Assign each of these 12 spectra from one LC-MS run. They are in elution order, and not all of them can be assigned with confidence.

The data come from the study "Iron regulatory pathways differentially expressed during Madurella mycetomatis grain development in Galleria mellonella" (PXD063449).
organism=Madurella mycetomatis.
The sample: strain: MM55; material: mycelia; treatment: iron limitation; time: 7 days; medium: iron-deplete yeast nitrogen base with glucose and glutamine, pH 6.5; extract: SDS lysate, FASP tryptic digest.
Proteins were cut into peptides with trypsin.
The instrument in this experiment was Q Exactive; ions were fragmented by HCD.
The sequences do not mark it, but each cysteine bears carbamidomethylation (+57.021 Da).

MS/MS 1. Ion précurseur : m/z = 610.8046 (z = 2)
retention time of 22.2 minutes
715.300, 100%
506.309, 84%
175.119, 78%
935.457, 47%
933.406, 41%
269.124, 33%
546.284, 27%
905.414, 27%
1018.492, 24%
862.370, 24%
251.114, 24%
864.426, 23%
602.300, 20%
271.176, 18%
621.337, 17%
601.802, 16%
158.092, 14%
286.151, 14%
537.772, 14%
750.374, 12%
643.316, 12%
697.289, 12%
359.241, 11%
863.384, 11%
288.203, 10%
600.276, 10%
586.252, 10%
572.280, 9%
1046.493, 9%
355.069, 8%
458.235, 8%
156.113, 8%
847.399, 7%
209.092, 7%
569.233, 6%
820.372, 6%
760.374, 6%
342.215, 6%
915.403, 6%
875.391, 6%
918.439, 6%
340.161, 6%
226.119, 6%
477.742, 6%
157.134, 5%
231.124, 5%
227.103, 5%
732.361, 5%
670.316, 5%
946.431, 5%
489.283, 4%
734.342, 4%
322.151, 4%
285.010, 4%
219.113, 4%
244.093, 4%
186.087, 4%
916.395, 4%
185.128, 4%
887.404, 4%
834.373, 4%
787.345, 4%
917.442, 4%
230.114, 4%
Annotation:
ion	m/z
y1	175.119
y2	288.203
y3	359.241
y4	506.309
y5	621.337
y6	750.374
y7	864.426
y8	935.457
y9^2+	546.284
b2	286.151
b5	600.276
b6	715.300
b7	862.370
b8	933.406
b9	1046.493
y1-17	158.092
y2-17	271.176
y3-17	342.215
y4-17	489.283
y6-18	732.361
y7-17	847.399
y8-18	917.442
y8-17	918.439
y9-17^2+	537.772
b2-17	269.124
b3-17	340.161
b6-18	697.289
b8-18	915.403
a5	572.280
a7	834.373
a8	905.414
a9	1018.492
precursor-18^2+	601.802
AI-28 internal	157.134
AI internal	185.128
AN internal	186.087
FA internal	219.113
NE internal	244.093
precursor-18^2+ M+1	602.300
Suggested sequence: ERANEDFAIR
Estimated confidence: high, 99%
Next best: nothing close

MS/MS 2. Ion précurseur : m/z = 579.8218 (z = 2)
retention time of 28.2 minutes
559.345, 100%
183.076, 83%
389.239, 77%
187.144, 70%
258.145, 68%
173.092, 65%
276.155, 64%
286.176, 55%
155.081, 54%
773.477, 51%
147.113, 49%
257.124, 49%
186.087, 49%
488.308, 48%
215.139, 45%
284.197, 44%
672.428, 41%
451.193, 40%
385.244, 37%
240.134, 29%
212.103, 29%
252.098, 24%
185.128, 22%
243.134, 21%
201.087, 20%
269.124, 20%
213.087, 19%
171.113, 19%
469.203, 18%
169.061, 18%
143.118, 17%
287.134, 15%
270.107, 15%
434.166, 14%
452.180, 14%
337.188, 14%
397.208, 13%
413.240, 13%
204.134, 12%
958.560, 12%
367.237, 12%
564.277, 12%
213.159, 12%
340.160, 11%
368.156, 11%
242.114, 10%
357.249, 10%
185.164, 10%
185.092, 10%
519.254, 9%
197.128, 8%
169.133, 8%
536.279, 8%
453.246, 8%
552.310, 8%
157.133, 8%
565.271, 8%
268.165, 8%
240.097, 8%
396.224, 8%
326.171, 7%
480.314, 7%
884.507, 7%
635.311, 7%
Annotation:
ion	m/z
y1	147.113
y2	276.155
y3	389.239
y4	488.308
y5	559.345
y6	672.428
y7	773.477
y9	958.560
b2	201.087
y2-18	258.145
y8-17	884.507
b2-18	183.076
b3-18	240.097
b4-18	368.156
b5-18	469.203
a2	173.092
AV-28 internal	143.118
IA-28 internal	157.133
AV internal	171.113
IA internal	185.128
VI-28 internal	185.164
GQ internal	186.087
TI-28 internal	187.144
TI-18 internal	197.128
VI internal	213.159
TI internal	215.139
IE internal	243.134
AGQ internal	257.124
TIA-18 internal	268.165
GQT-18 internal	269.124
IAV internal	284.197
TIA internal	286.176
GQT internal	287.134
TIAV internal	385.244
AVIE internal	413.240
Suggested sequence: EAGQTIAVIEK
Estimated confidence: high, 99%
Next best: nothing close

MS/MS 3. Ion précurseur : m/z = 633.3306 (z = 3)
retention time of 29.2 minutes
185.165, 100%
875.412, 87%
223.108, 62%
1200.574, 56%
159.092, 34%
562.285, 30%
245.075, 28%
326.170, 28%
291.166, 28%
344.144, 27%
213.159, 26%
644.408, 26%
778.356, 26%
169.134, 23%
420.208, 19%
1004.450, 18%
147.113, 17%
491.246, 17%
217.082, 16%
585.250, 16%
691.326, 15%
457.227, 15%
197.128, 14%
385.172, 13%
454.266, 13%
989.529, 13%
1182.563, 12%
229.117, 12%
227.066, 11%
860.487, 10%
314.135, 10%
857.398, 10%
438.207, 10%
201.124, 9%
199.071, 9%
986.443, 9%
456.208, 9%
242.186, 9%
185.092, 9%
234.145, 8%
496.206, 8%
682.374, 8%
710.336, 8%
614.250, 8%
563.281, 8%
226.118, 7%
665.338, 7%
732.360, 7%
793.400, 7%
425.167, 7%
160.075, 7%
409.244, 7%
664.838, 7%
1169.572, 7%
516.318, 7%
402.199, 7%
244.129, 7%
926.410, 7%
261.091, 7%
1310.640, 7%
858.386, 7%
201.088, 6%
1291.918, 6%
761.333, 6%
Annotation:
ion	m/z
y1	147.113
y2	234.145
y3	291.166
y4	420.208
y5	491.246
y6	562.285
y7	691.326
y8	778.356
y9	875.412
y9^2+	438.207
y10	1004.450
y12	1200.574
y13^2+	664.838
b2	213.159
b4	457.227
y4-18	402.199
y8-17	761.333
y9-18	857.398
y9-17	858.386
y10-18	986.443
y12-18	1182.563
a2	185.165
PV-28 internal	169.134
PS internal	185.092
PV internal	197.128
SE-18 internal	199.071
EA internal	201.088
VE-28 internal	201.124
SE internal	217.082
ED-18 internal	227.066
VE internal	229.117
IK internal	242.186
ED internal	245.075
EPS internal	314.135
PVE internal	326.170
VED internal	344.144
PSEA internal	385.172
DIKP internal	454.266
PSEAA internal	456.208
PSEAAE internal	585.250
y13^2+ M+1	665.338
Suggested sequence: LVEDIKPVEPSEAAEGSK
Estimated confidence: high, 99%
Next best: nothing close

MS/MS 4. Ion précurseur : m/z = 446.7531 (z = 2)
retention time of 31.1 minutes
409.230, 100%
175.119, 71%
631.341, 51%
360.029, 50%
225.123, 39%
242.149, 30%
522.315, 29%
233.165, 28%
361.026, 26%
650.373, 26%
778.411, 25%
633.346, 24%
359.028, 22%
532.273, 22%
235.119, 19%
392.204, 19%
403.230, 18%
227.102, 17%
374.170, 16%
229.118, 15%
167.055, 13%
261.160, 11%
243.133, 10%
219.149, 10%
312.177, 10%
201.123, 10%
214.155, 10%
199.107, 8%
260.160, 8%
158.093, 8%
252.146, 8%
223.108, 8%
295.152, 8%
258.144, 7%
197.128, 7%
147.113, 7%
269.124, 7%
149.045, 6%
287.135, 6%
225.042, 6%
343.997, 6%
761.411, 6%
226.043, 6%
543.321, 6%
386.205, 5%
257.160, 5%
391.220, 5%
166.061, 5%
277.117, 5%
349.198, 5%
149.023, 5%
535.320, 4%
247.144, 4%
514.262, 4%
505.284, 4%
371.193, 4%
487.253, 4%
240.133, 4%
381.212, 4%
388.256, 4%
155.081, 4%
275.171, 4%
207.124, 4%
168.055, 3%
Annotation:
ion	m/z
y1	175.119
y2	312.177
y3	409.230
y4	522.315
y5	650.373
b2	243.133
b3	371.193
y1-17	158.093
y2-17	295.152
y3-18	391.220
y3-17	392.204
y4-17	505.284
y5-17	633.346
b2-18	225.123
Suggested sequence: (ac)-SLQIPHR
Estimated confidence: high, 99%
Next best: nothing close

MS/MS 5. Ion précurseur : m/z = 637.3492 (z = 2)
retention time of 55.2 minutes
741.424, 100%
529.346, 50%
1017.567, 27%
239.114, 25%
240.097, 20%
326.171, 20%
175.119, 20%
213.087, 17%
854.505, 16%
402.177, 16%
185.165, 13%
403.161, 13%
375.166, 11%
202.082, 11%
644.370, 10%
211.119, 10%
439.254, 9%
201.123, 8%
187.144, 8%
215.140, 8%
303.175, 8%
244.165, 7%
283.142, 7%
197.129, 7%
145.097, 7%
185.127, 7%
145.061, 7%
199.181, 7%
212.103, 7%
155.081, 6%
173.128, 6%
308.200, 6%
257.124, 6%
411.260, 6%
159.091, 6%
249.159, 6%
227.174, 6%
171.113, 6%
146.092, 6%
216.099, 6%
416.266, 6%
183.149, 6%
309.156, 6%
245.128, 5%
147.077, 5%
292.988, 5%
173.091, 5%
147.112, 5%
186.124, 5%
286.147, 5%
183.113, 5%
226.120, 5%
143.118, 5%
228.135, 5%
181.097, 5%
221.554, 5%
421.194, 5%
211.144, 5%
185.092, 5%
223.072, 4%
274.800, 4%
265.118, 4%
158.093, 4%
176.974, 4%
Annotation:
ion	m/z
y1	175.119
y3	303.175
y4	416.266
y5	529.346
y6	644.370
y7	741.424
y8	854.505
y9	1017.567
b2	257.124
y1-17	158.093
y3-17	286.147
b2-18	239.114
b2-17	240.097
b3-18	402.177
b3-17	403.161
LP-28 internal	183.149
PD-28 internal	185.092
IA internal	185.127
LI-28 internal	199.181
LP internal	211.144
PD internal	213.087
LI internal	227.174
LPD internal	326.171
LPDL internal	439.254
Suggested sequence: QQYLPDLIAGR
Estimated confidence: high, 99%
Next best: nothing close

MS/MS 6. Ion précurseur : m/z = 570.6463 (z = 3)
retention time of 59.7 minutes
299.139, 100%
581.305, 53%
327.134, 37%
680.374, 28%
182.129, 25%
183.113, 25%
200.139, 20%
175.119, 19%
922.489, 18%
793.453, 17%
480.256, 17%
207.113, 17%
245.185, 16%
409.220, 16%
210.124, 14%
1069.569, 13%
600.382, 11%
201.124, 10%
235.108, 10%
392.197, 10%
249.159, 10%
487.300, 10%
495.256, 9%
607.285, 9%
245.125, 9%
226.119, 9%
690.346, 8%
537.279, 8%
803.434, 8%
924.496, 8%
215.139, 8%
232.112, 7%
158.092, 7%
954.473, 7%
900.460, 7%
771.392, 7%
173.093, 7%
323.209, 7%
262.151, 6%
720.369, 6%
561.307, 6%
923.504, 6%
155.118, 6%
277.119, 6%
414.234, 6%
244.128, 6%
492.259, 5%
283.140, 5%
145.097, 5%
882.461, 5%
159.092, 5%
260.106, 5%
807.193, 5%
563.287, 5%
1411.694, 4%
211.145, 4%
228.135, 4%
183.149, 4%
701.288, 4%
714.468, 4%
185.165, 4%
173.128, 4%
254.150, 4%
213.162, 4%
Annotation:
ion	m/z
y1	175.119
y2	262.151
y3	409.220
y4	480.256
y5	581.305
y6	680.374
y7	793.453
y9	1069.569
b2	228.135
y1-17	158.092
y2-17	245.125
y3-17	392.197
b2-18	210.124
b3-18	323.209
b5-18	495.256
a2	200.139
LGDK internal	414.234
Suggested sequence: QVLGDKFELVTAFSR
Estimated confidence: high, 99%
Next best: nothing close

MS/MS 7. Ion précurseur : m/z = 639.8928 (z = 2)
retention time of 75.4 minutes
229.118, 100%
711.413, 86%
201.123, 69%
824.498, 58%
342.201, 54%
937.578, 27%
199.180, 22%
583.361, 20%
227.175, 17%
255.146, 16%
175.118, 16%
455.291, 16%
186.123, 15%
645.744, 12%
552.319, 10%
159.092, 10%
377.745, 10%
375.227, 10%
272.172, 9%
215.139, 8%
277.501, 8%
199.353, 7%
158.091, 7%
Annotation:
ion	m/z
y1	175.118
y2	272.172
y5	583.361
y7	711.413
y8	824.498
y9	937.578
b2	229.118
b3	342.201
b4	455.291
y1-17	158.091
y2-17	255.146
a2	201.123
IL-28 internal	199.180
TL internal	215.139
IL internal	227.175
Suggested sequence: DILLLAGPTLPR
Estimated confidence: high, 99%
Next best: nothing close

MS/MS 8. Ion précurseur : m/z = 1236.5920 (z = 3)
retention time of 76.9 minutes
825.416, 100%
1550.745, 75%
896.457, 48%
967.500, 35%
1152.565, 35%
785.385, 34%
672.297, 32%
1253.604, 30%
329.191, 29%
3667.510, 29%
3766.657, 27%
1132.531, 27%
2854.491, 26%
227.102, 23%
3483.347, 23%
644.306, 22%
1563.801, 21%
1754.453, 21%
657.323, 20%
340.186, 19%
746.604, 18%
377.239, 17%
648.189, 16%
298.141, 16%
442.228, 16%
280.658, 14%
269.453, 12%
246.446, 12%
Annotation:
ion	m/z
y3	329.191
y7	657.323
y9	825.416
y10	896.457
y11	967.500
y13	1152.565
y14	1253.604
y17	1550.745
b6	672.297
b7	785.385
b10	1132.531
a6	644.306
PE internal	227.102
PEL internal	340.186
Suggested sequence: SPVCEVLPYSPESPELMELPAETGQAAPAAAGEGPR
Estimated confidence: fairly high, 90%
Next best: nothing close

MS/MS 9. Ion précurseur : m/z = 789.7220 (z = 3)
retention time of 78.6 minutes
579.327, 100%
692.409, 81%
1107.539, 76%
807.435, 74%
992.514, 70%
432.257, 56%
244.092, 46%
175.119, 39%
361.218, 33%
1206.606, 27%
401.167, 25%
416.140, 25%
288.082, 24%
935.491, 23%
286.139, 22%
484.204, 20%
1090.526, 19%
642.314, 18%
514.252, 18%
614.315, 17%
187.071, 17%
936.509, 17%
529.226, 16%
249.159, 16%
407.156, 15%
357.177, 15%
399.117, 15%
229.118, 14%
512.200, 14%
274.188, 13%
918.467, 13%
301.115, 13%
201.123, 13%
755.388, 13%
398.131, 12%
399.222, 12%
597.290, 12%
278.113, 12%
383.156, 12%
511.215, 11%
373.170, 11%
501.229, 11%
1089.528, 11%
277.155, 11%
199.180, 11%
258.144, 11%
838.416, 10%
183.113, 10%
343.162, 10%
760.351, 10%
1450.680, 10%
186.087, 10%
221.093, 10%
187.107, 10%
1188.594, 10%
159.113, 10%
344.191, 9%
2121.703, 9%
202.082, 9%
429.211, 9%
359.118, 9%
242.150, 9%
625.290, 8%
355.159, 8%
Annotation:
ion	m/z
y1	175.119
y2	274.188
y3	361.218
y4	432.257
y5	579.327
y6	692.409
y7	807.435
y8	935.491
y9	992.514
y10	1107.539
y11	1206.606
b2	242.150
b3	357.177
b5	529.226
b6	642.314
b7	755.388
b8	918.467
y3-17	344.191
y10-18	1089.528
y10-17	1090.526
y11-18	1188.594
b5-18	511.215
b5-17	512.200
b6-17	625.290
a5	501.229
a6	614.315
SV-28 internal	159.113
GQ internal	186.087
GE internal	187.071
SV internal	187.107
EV-28 internal	201.123
YG internal	221.093
EV internal	229.118
QD internal	244.092
LY-28 internal	249.159
ASV internal	258.144
LY internal	277.155
YGG internal	278.113
DGI internal	286.139
DDG internal	288.082
DGQ internal	301.115
GGEV internal	343.162
QDD internal	359.118
DGIL internal	399.222
DDGI internal	401.167
YGGE internal	407.156
QDDG internal	416.140
Suggested sequence: LQDDGILYGGEVDGQDIFASVR
Estimated confidence: high, 99%
Next best: nothing close

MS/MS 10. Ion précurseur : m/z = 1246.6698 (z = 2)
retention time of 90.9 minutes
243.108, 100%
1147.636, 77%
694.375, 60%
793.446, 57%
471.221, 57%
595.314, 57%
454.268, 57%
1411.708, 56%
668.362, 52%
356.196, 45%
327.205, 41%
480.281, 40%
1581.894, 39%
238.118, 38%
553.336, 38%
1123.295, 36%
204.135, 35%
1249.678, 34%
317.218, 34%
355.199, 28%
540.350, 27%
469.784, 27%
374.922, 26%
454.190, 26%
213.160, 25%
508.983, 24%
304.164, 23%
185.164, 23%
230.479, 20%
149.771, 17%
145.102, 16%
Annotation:
ion	m/z
y2	204.135
y3	317.218
y4	480.281
y5	595.314
y6	694.375
y7	793.446
y11	1147.636
b2	213.160
b3	327.205
a2	185.164
PGTV internal	355.199
NQL internal	356.196
PGTVV internal	454.268
NQLD internal	471.221
PGTVVV internal	553.336
Suggested sequence: LVNQLDIDGLYTPGTVVVDYLGK
Estimated confidence: fairly high, 90%
Next best: nothing close

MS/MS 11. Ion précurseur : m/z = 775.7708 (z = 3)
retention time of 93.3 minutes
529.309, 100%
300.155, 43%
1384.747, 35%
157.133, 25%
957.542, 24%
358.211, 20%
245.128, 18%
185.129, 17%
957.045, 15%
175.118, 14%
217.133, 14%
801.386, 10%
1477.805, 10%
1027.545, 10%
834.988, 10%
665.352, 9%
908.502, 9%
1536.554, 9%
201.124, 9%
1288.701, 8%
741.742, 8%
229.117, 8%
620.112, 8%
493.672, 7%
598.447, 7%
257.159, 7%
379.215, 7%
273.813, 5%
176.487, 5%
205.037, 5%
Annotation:
ion	m/z
y1	175.118
y5	529.309
y12^2+	665.352
y15^2+	834.988
y16^2+	908.502
y17^2+	957.045
b2	185.129
b3	300.155
y2-17	257.159
a2	157.133
LD-28 internal	201.124
PF-28 internal	217.133
LD internal	229.117
PF internal	245.128
LPF internal	358.211
y17^2+ M+1	957.542
Suggested sequence: ALDLPFLLLPFRPTSDPSAVR
Estimated confidence: fairly high, 90%
Next best: nothing close

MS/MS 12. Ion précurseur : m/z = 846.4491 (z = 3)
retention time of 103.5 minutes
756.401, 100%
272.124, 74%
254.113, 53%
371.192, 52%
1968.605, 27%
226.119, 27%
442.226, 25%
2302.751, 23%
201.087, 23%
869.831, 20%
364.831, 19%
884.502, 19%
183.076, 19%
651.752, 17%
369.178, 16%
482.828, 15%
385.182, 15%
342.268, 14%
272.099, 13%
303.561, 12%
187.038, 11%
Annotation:
ion	m/z
y8	756.401
y9	884.502
b2	201.087
b3	272.124
b4	371.192
b5	442.226
b2-18	183.076
b3-18	254.113
Suggested sequence: (ac)-ASAVAELDAGLQGMLALKPPGVSGSR
Estimated confidence: low, 60%
Next best: nothing close